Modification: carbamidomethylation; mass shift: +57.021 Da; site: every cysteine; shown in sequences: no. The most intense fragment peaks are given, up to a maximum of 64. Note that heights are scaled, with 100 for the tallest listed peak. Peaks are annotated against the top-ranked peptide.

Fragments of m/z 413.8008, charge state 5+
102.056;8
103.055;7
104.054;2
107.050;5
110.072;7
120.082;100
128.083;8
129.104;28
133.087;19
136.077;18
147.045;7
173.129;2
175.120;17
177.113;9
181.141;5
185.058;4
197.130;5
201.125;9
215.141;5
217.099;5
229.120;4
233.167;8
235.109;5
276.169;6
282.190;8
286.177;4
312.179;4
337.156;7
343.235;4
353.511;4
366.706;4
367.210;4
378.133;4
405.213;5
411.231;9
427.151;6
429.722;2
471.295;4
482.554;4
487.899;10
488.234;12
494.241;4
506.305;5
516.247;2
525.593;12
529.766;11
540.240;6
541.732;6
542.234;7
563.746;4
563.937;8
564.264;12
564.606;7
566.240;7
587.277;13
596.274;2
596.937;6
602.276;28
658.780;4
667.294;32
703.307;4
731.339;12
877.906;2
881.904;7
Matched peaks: 175.120 -> y1, 312.179 -> y2, 429.722 -> y6++, 494.241 -> y7++, 529.766 -> y8++, 353.511 -> y8+++, 587.277 -> y9++, 667.294 -> y10++, 731.339 -> y11++, 487.899 -> y11+++, 525.593 -> y12+++, 563.937 -> y13+++, 602.276 -> y14+++, 366.706 -> b6++, 658.780 -> y10-NH3++, 233.167 -> a2, 201.125 -> DL-CO internal, 229.120 -> DL internal, 378.133 -> FDD internal, 102.056 -> E immonium, 110.072 -> H immonium, 120.082 -> F immonium, 488.234 -> y11+++ isotope
Rank 1: LFDDLKCDAERENFHR (very high)
Modified residues: only the fixed ones
Intensity explained: 54%
Bond coverage: 11 of 15
Protein: Protein unc-45 homolog A (UNC45A, Q9H3U1)
Species: Homo sapiens
Measured neutral mass: 2063.968 Da

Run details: Organism of origin: Homo sapiens. Experimental condition: extract: whole proteome; method: triplex SILAC (light/medium/heavy), basic reversed-phase fractionation, Q Exactive; silac mix: light lenalidomide 1 uM, medium lenalidomide 10 uM, heavy DMSO; fraction: 01. Proteins were subjected to digestion with trypsin. The technique used to fragment the peptides was HCD.